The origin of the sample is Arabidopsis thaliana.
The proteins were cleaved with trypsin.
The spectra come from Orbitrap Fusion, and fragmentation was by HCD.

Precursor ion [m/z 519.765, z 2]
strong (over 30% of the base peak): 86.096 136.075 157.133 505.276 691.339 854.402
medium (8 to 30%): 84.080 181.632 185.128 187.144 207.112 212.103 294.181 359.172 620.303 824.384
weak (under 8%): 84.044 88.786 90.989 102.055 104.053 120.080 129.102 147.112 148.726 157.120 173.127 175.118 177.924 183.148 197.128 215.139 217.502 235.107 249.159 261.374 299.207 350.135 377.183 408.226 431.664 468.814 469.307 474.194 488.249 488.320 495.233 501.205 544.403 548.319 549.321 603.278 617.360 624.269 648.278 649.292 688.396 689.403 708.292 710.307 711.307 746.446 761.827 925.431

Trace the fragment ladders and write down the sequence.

The 2+ precursor ion, m/z 519.765, has neutral mass 1037.515 Da.

y ions read from the C-terminal end; the starting point is water plus a proton (19.018):
y1 147.112: +128.094 = K
y2 294.181: +147.069 = F
y3 408.226: +114.045 = N
y4 505.276: +97.050 = P
y5 620.303: +115.027 = D
y6 691.339: +71.036 = A
y7 854.402: +163.063 = Y
From the final y ion to the whole peptide (MH+): 184.12 = possibly A + L/I (order not shown)

The steps fix (184.12 Da)YADPNFK, where a mass stands for residues that they leave open.

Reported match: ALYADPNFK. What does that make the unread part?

AL accounts for the 184.12 gap (calc. 184.121).
Whole peptide: calculated 1037.518 Da, measured 1037.515.

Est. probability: 99%
Fragment matches:
- Imm-K-NH3, 84.08
- Imm-L/I, 86.10
- Imm-F, 120.08
- y1-H2O, 129.10
- Imm-Y, 136.08
- y1, 147.11
- a2, 157.13
- b2, 185.13
- int YA-CO, 207.11
- int PN, 212.10
- int YA, 235.11
- y2, 294.18
- int YAD, 350.14
- int PNF, 359.17
- y3, 408.23
- int DPNF, 474.19
- y4-NH3, 488.25
- y4, 505.28
- y5-NH3, 603.28
- y5, 620.30
- y6, 691.34
- y7, 854.40